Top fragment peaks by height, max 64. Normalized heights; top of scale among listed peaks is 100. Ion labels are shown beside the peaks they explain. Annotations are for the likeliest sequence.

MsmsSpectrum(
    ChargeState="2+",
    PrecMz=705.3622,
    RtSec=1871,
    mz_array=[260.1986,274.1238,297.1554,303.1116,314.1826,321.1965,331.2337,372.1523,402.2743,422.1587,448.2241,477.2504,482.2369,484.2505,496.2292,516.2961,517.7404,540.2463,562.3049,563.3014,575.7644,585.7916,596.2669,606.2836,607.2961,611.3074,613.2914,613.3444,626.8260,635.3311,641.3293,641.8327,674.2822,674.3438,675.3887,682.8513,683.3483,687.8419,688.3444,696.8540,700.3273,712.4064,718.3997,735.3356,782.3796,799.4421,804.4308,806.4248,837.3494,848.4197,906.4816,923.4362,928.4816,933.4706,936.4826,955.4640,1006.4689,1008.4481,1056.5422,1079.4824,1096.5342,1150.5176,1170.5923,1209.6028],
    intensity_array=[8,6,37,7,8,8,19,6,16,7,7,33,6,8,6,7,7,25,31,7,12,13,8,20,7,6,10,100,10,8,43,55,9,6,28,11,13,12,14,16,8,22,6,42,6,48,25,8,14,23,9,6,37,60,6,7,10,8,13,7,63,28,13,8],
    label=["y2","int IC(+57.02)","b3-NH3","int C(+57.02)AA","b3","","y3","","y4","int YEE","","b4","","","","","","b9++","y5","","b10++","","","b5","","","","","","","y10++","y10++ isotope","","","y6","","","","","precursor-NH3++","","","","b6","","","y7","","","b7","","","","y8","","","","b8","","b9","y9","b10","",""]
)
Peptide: GAK(+57.02)YEEIC(+57.02)AAIK
Estimated confidence: favoured
Observed mass: 1408.710 Da

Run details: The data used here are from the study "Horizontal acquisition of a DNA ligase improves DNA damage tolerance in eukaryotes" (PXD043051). Sample: Adineta vaga. Soluble protein extraction by Dounce lysis, dialysis, FASP tryptic digestion, nanoUHPLC (C18 25 cm) on timsTOF Pro (Bruker) nanoLC-MS/MS. Recorded for this sample: material: whole animal soluble protein extract. Digestion of the proteins employed trypsin. MS instrument: timsTOF Pro.